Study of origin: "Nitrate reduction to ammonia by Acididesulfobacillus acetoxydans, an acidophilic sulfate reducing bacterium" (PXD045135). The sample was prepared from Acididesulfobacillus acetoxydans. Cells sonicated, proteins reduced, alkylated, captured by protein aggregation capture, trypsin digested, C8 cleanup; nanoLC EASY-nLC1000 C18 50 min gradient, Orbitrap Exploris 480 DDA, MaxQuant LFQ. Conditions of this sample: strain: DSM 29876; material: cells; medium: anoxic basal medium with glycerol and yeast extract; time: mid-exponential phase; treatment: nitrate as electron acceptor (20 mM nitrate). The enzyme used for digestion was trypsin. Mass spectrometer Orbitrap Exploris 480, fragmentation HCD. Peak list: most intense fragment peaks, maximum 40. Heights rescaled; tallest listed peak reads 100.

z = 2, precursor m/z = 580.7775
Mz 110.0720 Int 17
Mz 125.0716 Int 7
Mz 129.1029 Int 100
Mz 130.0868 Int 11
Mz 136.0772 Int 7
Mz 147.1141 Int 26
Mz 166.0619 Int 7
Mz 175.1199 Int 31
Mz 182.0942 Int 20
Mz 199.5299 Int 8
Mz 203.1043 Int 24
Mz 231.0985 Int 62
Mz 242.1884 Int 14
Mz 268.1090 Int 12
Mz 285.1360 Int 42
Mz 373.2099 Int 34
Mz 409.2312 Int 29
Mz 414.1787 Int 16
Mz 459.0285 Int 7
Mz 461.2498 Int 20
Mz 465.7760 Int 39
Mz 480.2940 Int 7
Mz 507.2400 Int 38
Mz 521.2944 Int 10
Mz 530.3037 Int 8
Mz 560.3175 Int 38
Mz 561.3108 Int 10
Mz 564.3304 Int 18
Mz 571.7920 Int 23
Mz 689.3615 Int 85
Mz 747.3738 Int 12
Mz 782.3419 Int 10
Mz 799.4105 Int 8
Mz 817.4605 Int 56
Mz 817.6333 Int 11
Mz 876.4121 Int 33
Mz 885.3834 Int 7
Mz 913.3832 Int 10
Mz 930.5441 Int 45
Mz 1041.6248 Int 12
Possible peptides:
#1 FHEMATAPEK (99%)
Elemental formula: C51H77N13O16S | Error: +6.2 ppm | Intensity explained: 34% | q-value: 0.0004 | Protein match: Nif-specific regulatory protein (DEACI_1610, A0A8S0VYX0)
Assigned peaks: immonium H at 110.0720; y1-H2O at 129.1029; y1-NH3 at 130.0868; y1 at 147.1141; b2 at 285.1360; y3 at 373.2099; b3 at 414.1787; y9^2+ at 507.2400; y7 at 747.3738; y8 at 876.4121; b8 at 885.3834
Probably co-isolated: TELKEVTGQR (2+, m/z 580.82): y1 at 175.1199; b2 at 231.0985; y4 at 461.2498; y5 at 560.3175; y6 at 689.3615; y7 at 817.4605; y8 at 930.5441